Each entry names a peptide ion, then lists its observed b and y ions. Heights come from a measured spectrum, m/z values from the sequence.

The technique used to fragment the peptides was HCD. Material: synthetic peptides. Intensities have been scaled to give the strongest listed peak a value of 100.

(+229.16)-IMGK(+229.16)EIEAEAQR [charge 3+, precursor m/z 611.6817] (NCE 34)
175.119 | 66 (y1)
303.178 | 4 (y2)
343.254 | 36 (b1)
374.215 | 59 (y3)
444.791 | 13 (b4++)
474.295 | 12 (b2)
503.257 | 4 (y4)
509.312 | 48 (b5++)
531.316 | 3 (b3)
565.854 | 31 (b6++)
574.294 | 33 (y5)
630.375 | 78 (b7++)
665.894 | 38 (b8++)
680.375 | 21 (y10++)
703.337 | 12 (y6)
730.415 | 100 (b9++)
745.895 | 56 (y11++)
765.934 | 33 (b10++)
816.421 | 15 (y7)
829.963 | 32 (b11++)
945.464 | 4 (y8)

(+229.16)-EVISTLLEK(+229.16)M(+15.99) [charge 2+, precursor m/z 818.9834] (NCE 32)
359.213 | 47 (b1)
458.281 | 53 (b2)
523.311 | 18 (y2)
571.365 | 51 (b3)
652.354 | 15 (y3)
658.397 | 25 (b4)
736.460 | 100 (b9++)
759.445 | 22 (b5)
765.438 | 22 (y4)
872.529 | 34 (b6)
878.522 | 12 (y5)
979.570 | 10 (y6)
985.613 | 28 (b7)
1066.602 | 28 (y7)
1114.656 | 32 (b8)
1179.686 | 22 (y8)
1278.754 | 12 (y9)

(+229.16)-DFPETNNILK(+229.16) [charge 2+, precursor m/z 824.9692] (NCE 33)
345.197 | 100 (b1)
376.276 | 73 (y1)
489.360 | 47 (y2)
492.266 | 74 (b2)
579.340 | 2 (y8++)
589.318 | 7 (b3)
602.444 | 17 (y3)
652.874 | 3 (y9++)
716.487 | 16 (y4)
718.361 | 28 (b4)
819.409 | 10 (b5)
830.530 | 17 (y5)
931.577 | 26 (y6)
933.452 | 18 (b6)
1047.495 | 37 (b7)
1060.620 | 10 (y7)
1157.673 | 85 (y8)
1160.578 | 31 (b8)
1273.663 | 23 (b9)
1304.741 | 31 (y9)

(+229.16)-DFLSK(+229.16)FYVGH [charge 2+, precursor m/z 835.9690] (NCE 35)
156.077 | 81 (y1)
213.098 | 40 (y2)
312.167 | 10 (y3)
345.197 | 51 (b1)
475.230 | 11 (y4)
492.266 | 25 (b2)
525.323 | 15 (b5++)
598.858 | 50 (b6++)
605.350 | 21 (b3)
680.389 | 100 (b7++)
692.382 | 9 (b4)
729.924 | 60 (b8++)
758.434 | 58 (b9++)
1049.640 | 8 (b5)
1066.588 | 12 (y7)
1179.672 | 9 (y8)
1196.708 | 11 (b6)
1326.741 | 9 (y9)
1359.771 | 15 (b7)

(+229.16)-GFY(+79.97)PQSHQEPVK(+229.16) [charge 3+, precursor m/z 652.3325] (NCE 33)
286.702 | 5 (y3++)
287.192 | 2 (b1)
376.276 | 26 (y1)
434.260 | 2 (b2)
475.344 | 6 (y2)
483.782 | 15 (y6++)
527.298 | 6 (y7++)
563.750 | 23 (b7++)
572.397 | 100 (y3)
627.779 | 48 (b8++)
639.854 | 4 (y9++)
677.290 | 16 (b3)
692.300 | 61 (b9++)
701.440 | 33 (y4)
740.827 | 2 (b10++)
829.498 | 21 (y5)
902.401 | 14 (b5)
989.433 | 5 (b6)
1126.492 | 3 (b7)

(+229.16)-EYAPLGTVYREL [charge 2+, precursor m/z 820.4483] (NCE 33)
261.145 | 3 (y2)
359.213 | 76 (b1)
417.246 | 6 (y3)
522.276 | 67 (b2)
524.295 | 3 (y9++)
580.309 | 8 (y4)
593.313 | 100 (b3)
679.377 | 5 (y5)
690.366 | 62 (b4)
754.901 | 37 (b11++)
780.425 | 5 (y6)
803.450 | 22 (b5)
837.446 | 14 (y7)
860.472 | 13 (b6)
950.531 | 4 (y8)
961.519 | 21 (b7)
1047.583 | 85 (y9)
1060.588 | 22 (b8)
1118.620 | 29 (y10)
1223.651 | 6 (b9)
1281.684 | 42 (y11)

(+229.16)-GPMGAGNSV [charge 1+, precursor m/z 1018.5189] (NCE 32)
205.118 | 2 (y2)
287.192 | 82 (b1)
319.161 | 1 (y3)
384.244 | 19 (b2)
447.220 | 2 (y5)
504.241 | 10 (y6)
515.285 | 99 (b3)
572.306 | 100 (b4)
635.282 | 4 (y7)
643.344 | 98 (b5)
700.365 | 51 (b6)
732.334 | 52 (y8)
814.408 | 84 (b7)
901.440 | 43 (b8)

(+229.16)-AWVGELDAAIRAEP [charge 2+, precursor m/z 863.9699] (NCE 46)
116.071 | 8 (y1)
301.207 | 100 (b1)
472.251 | 4 (y4)
487.287 | 42 (b2)
585.336 | 3 (y5)
586.355 | 24 (b3)
643.377 | 15 (b4)
656.373 | 4 (y6)
727.410 | 27 (y7)
772.419 | 30 (b5)
842.437 | 4 (y8)
885.503 | 4 (b6)
955.521 | 3 (y9)
1000.530 | 20 (b7)
1071.567 | 7 (b8)
1141.585 | 2 (y11)
1142.604 | 4 (b9)